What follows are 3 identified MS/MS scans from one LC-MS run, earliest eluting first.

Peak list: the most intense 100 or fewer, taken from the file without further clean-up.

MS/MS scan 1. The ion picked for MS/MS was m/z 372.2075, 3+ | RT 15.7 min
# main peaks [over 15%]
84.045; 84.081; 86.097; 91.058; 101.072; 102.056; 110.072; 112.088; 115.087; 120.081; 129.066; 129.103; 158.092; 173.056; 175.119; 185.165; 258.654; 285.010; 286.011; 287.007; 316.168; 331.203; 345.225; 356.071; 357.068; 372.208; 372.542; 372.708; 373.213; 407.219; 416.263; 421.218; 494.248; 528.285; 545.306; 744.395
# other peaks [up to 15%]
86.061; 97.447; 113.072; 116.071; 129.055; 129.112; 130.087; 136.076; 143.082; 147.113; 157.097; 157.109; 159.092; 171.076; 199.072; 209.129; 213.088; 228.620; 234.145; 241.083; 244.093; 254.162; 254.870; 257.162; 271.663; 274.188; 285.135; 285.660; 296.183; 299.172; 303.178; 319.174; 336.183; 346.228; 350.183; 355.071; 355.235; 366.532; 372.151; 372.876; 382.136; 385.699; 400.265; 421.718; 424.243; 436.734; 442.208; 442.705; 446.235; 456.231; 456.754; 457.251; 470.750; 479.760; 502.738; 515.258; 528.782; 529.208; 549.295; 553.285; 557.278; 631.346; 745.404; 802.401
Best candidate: RRQEEAAVR, probability 99%
Intensity explained: 38%
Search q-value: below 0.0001
Protein match: Phostensin (Ppp1r18, Q8BQ30)
Location: 15-23
Neutral mass: 1113.601 Da
Residues whose order the peaks leave open: Q3-E4
Explained peaks:
- y1, 175.119
- y2, 274.188
- y3, 345.225
- y4, 416.263
- y5, 545.306
- y7, 802.401
- y8(2+), 479.760
- b2(2+), 157.109
- b4(2+), 285.660
- b5(2+), 350.183
- b6(2+), 385.699
- b7(2+), 421.218
- b8(2+), 470.750
- y1-NH3, 158.092
- y2-NH3, 257.162
- b2-NH3, 296.183
- b3-NH3, 424.243
- b4-NH3, 553.285
- a1, 129.112
- precursor-NH3(3+), 366.532
- precursor(3+), 372.208
- immonium E-H2O, 84.045
- immonium Q, 101.072
- immonium E, 102.056
- immonium R-NH3, 112.088
- y3 isotope, 346.228
- precursor(3+) isotope, 372.542
- precursor(3+) 2nd isotope, 372.876
- precursor(3+) 3rd isotope, 373.213
- b7(2+) isotope, 421.718

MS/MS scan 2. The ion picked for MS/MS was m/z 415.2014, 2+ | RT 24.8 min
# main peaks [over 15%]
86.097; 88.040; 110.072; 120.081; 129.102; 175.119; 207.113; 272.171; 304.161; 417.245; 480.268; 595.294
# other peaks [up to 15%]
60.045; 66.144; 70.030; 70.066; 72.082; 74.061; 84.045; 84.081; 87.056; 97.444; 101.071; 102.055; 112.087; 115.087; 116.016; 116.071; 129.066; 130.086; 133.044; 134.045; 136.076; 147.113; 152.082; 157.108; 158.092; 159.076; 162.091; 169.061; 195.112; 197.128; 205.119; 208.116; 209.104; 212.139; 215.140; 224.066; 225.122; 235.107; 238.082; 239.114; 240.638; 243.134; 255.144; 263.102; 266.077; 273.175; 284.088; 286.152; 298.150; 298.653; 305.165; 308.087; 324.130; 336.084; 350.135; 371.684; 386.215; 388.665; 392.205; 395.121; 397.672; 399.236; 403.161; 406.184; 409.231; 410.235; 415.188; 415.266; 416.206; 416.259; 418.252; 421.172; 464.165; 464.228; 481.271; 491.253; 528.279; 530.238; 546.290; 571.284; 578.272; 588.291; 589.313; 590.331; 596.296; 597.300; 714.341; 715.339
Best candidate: SFDAHPR, probability 99%
Intensity explained: 58%
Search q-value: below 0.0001
Neutral mass: 828.388 Da
Residues whose order the peaks leave open: none
Explained peaks:
- y1, 175.119
- y2, 272.171
- y3, 409.231
- y4, 480.268
- y4(2+), 240.638
- y5, 595.294
- y5(2+), 298.150
- y6(2+), 371.684
- b2, 235.107
- b3, 350.135
- b4, 421.172
- y1-H2O, 157.108
- y1-NH3, 158.092
- y2-NH3, 255.144
- y3-NH3, 392.205
- y5-NH3, 578.272
- b4-H2O, 403.161
- a1, 60.045
- a2, 207.113
- int. AH, 209.104
- int. FD, 263.102
- int. DAH, 324.130
- immonium P, 70.066
- immonium D, 88.040
- immonium H, 110.072
- immonium R-NH3, 112.087
- immonium F, 120.081
- a2 isotope, 208.116
- y2 isotope, 273.175
- y5(2+) isotope, 298.653
- y3 isotope, 410.235
- y4 isotope, 481.271
- y5 isotope, 596.296
- y5 2nd isotope, 597.300

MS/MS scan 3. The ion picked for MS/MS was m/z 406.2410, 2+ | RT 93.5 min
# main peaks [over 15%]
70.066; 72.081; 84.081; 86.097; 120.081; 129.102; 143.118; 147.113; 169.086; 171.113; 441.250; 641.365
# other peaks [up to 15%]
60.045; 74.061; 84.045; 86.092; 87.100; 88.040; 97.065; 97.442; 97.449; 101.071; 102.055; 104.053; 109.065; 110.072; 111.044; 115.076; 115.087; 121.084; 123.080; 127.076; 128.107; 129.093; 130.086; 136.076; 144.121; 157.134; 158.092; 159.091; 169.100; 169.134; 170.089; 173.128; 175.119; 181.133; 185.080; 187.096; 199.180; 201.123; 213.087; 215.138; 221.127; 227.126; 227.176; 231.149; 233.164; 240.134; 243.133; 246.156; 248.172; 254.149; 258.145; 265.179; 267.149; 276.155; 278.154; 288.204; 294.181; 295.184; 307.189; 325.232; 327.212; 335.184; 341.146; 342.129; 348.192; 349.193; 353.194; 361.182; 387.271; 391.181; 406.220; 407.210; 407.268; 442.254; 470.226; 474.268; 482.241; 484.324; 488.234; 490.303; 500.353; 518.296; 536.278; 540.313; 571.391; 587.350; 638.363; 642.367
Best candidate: AVTVFFK, probability 99%
Intensity explained: 41%
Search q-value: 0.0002
Protein match: Monocarboxylate transporter 2 (Slc16a7, O70451)
Location: 40-46
Neutral mass: 810.467 Da
Residues whose order the peaks leave open: A1-V2
Explained peaks:
- y1, 147.113
- y2, 294.181
- y3, 441.250
- y4, 540.313
- y5, 641.365
- b2, 171.113
- b5, 518.296
- y1-H2O, 129.102
- y1-NH3, 130.086
- b3-H2O, 254.149
- a2, 143.118
- a5, 490.303
- int. TVF, 348.192
- immonium V, 72.081
- immonium T, 74.061
- immonium K-NH3, 84.081
- immonium F, 120.081
- immonium F isotope, 121.084
- a2 isotope, 144.121
- y2 isotope, 295.184
- int. TVF isotope, 349.193
- y3 isotope, 442.254
- y5 isotope, 642.367

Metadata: Derived from Mus musculus. Sample conditions: material: whole brain lysate immunoprecipitate; treatment: anti-Gαo IP, GTPγS; dose: 100 µM nucleotide; extract: gel plug in-gel tryptic digest. enzyme=trypsin. Spectra were recorded on Q Exactive Plus using HCD fragmentation.